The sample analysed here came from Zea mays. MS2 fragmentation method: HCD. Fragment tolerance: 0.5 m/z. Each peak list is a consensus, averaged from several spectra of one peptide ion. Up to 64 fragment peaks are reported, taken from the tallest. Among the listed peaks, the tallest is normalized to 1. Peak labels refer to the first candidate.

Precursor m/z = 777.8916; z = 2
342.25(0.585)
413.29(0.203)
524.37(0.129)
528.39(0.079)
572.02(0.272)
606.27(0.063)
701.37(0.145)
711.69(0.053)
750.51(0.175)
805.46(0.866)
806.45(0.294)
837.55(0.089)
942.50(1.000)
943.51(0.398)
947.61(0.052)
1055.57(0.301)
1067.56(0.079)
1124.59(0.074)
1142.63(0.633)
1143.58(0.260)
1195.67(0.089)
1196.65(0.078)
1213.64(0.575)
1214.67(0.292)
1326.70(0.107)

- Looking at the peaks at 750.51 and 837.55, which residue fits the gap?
  A gap of 87.04 fits serine (S), residue mass 87.03.

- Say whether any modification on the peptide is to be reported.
  No, none to report.

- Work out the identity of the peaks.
  805.46 y_7 | 942.50 y_8 +H | 1055.57 y_9 +L | 528.39 y_9²⁺ | 1142.63 y_10 +S | 572.02 y_10²⁺ | 1213.64 y_11 +A | 1326.70 y_12 +L | 342.25 b_3 +DLL | 413.29 b_4 +A | 750.51 b_7 +SLH | 837.55 b_8 +S | 701.37 y_6-NH3 | 1124.59 y_10-H2O | 1195.67 y_11-H2O | 711.69 y_13-H2O²⁺ | 947.61 b_9-H2O | 806.45 y_7 isotope | 943.51 y_8 isotope | 1143.58 y_10 isotope | 1214.67 y_11 isotope

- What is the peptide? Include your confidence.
  - DLLASLHSQGEQEK 0.99

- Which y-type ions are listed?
  y7, y8, y9, y10, y11 and y12.

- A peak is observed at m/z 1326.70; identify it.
  m/z 1326.70: y_12, the last 12 residues (LASLHSQGEQEK), charge 1+.

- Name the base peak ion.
  m/z 942.50 is labelled y_8, which refers to the last 8 residues (HSQGEQEK), charge 1+.

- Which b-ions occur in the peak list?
  b3, b4, b7 and b8.